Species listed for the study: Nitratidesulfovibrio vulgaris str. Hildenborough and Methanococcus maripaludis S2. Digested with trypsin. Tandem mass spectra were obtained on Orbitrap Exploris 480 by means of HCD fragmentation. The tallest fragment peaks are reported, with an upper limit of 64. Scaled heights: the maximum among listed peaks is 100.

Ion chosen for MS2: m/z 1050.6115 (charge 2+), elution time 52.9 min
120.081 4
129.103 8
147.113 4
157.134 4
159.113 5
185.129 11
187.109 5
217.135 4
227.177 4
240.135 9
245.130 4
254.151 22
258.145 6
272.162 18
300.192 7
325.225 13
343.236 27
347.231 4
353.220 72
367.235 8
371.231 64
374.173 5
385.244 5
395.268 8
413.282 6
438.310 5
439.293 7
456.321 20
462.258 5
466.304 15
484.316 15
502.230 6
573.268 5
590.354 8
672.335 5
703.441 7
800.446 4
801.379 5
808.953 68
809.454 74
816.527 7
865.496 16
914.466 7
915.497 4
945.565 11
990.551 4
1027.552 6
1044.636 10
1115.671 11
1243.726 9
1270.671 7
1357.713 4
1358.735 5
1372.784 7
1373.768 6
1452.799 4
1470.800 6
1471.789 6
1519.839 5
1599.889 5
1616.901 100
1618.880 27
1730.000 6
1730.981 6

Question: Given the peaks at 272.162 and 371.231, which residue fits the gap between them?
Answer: A gap of 99.069 fits valine (V), residue mass 99.068.

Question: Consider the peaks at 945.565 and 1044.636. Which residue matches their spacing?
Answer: Between the peaks lies a gap of 99.071, matching valine (V), for which the residue mass is 99.068.

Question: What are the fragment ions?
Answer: 147.113 (y1), 347.231 (y3), 462.258 (y4), 590.354 (y5), 703.441 (y6), 816.527 (y7), 945.565 (y8), 1044.636 (y9), 1115.671 (y10), 1243.726 (y11), 1372.784 (y12), 1519.839 (y13), 1616.901 (y14), 808.953 (y14^2+), 865.496 (y15^2+), 185.129 (b2), 272.162 (b3), 371.231 (b4), 484.316 (b5), 129.103 (y1-H2O), 800.446 (y14-NH3^2+), 254.151 (b3-H2O), 353.220 (b4-H2O), 466.304 (b5-H2O), 157.134 (a2), 343.236 (a4), 456.321 (a5), 159.113 (int. SV-CO), 187.109 (int. SV), 217.135 (int. PF-CO), 227.177 (int. LL), 240.135 (int. ASV-H2O), 245.130 (int. PF), 258.145 (int. ASV), 300.192 (int. SVI), 374.173 (int. PFE), 502.230 (int. PFEQ), 573.268 (int. PFEQA), 672.335 (int. PFEQAV), 120.081 (imm F), 809.454 (y14^2+ 13C)

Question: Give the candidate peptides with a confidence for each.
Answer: LASVIPFEQAVELLKDSIK, near certain